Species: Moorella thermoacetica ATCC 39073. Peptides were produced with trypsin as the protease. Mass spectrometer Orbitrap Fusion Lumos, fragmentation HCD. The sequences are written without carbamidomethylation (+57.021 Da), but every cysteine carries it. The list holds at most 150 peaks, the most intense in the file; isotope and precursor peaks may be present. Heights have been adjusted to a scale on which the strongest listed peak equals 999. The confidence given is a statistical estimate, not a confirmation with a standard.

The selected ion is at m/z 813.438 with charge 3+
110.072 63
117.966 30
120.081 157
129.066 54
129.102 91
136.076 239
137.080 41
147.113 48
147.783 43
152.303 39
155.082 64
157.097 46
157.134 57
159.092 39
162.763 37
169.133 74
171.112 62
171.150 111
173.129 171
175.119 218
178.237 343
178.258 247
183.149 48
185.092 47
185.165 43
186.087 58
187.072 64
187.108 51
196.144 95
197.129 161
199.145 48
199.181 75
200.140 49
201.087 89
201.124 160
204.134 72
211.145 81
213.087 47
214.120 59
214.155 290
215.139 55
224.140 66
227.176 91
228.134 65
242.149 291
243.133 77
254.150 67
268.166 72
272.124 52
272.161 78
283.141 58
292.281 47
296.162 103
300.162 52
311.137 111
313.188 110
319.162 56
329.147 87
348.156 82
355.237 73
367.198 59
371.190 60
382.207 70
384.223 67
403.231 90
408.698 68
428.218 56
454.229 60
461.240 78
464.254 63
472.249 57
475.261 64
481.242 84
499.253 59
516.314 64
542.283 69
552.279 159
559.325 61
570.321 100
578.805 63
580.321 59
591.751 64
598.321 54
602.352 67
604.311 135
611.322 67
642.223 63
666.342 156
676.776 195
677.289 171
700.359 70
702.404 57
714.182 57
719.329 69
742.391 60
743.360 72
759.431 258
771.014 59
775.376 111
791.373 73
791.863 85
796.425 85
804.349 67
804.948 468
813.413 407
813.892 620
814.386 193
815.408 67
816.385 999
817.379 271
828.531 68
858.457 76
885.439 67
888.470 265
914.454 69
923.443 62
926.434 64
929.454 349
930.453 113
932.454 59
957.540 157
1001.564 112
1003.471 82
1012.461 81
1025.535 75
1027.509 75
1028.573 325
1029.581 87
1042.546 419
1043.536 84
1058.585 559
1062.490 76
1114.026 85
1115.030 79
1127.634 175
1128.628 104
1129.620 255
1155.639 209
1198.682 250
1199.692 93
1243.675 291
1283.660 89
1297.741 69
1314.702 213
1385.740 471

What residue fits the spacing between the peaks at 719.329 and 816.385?
gap=97.056; residue=proline (P); residue mass=97.053

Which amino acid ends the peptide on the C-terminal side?
R (arginine).

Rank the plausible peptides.
TVAEAAAEADIIQILLPDETQAR
How sure: highly likely, 90%

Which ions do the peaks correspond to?
y7 (816.385); y9 (1042.546); y8 (929.454); y1 (175.119); y10 (1155.639); a2 (173.129); b2 (201.124); y5 (604.311); y8 isotope (930.453); b13 (1283.660); b3 (272.161); y9-NH3 (1025.535); internal IIQ (355.237); b8 (743.360); y6 (719.329); y7++ (408.698); b3-H2O (254.150); y4 (475.261); b5-H2O (454.229); internal VAEA (371.190); internal AAA (214.120); b5 (472.249); internal AEA (272.124)
Likely interfering peptide: QIAANAGLEGSVIVER (2+), giving b2 (242.149); b3 (313.188); b4 (384.223); y3 (403.231); y4 (516.314); y9 (1001.564); y10 (1058.585); y11 (1129.620); y13 (1314.702); y14 (1385.740)